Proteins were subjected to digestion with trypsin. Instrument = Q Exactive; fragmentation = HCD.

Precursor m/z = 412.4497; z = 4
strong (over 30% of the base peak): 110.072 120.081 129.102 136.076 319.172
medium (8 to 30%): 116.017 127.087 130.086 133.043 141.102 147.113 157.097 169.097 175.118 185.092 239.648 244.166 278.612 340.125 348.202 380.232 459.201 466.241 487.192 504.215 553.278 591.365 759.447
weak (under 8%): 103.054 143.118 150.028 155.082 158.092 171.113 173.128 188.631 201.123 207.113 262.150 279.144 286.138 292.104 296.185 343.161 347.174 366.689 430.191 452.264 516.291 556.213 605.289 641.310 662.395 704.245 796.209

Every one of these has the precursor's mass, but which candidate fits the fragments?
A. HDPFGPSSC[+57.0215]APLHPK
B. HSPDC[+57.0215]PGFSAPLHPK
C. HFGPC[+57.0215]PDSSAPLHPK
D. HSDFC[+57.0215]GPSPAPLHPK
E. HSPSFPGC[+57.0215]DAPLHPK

D, which is HSDFC[+57.0215]GPSPAPLHPK.

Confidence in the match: 0.99
Labelled peaks:
* 110.07 = imm H
* 120.08 = imm F
* 129.10 = y1-H2O
* 130.09 = y1-NH3
* 133.04 = imm C(cam)
* 147.11 = y1
* 244.17 = y2
* 296.19 = y5 2+
* 340.13 = b3
* 348.20 = PLH internal
* 380.23 = y7 2+
* 459.20 = a4
* 487.19 = b4
* 516.29 = PAPLH internal
* 591.37 = y5
* 662.40 = y6
* 704.25 = b6
* 759.45 = y7